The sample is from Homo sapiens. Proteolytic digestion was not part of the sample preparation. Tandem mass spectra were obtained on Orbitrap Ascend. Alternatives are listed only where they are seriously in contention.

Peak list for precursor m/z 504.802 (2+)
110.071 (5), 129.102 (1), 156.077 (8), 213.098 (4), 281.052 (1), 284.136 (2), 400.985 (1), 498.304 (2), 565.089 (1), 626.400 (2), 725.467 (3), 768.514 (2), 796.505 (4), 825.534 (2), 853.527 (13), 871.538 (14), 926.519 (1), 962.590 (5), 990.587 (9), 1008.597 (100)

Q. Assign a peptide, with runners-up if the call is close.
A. LIRDKVAGH - secure

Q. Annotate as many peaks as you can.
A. 110.071 [imm H], 156.077 [y1+], 213.098 [y2+], 284.136 [y3+], 498.304 [b4+], 626.400 [b5+], 725.467 [b6+], 768.514 [a7+], 796.505 [b7+], 825.534 [a8+], 853.527 [b8+], 1008.597 [prec+]

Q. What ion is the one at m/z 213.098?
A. Peak m/z 213.098 -> y2+: the last 2 residues (GH), charge 1+.

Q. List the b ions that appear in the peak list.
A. b4, b5, b6, b7 and b8.